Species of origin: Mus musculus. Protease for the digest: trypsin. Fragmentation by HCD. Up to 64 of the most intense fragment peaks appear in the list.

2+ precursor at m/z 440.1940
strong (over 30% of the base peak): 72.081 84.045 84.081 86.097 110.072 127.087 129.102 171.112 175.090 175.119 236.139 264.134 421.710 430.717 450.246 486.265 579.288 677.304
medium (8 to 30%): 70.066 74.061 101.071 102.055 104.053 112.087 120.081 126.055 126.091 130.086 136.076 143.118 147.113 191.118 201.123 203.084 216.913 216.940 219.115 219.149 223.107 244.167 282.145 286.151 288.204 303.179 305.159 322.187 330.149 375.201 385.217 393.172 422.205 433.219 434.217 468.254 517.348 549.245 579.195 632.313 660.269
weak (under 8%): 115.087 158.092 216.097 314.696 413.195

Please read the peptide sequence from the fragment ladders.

Precursor neutral mass is 878.373 Da (m/z 440.1940, charge state 2+).

y ions read from the C-terminal end; the starting point is water plus a proton (19.018):
y1 175.119: +156.101 = R
y2 303.179: +128.060 = Q
y3 434.217: +131.038 = M
y4 549.245: +115.028 = D
y5 677.304: +128.059 = Q
Whole peptide (MH+) minus the last y ion: 202.08 = a gap that could be A + M, or D + S, or T + T

So far the sequence reads (202.08 Da)QDMQR, with masses in place of the unread parts.

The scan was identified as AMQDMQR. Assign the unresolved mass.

The gap of 202.08 is AM, calculated 202.078.
Whole peptide: calculated 878.374 Da, measured 878.373.

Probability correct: 0.99
Ion assignments:
ion	m/z
y1	175.119
y2	303.179
y3	434.217
y4	549.245
y5	677.304
b2	203.084
y1-NH3	158.092
y2-NH3	286.151
y5-H2O 2+	330.149
a2	175.090
imm Q-NH3	84.045
imm Q	101.071
imm M	104.053
imm R-NH3	112.087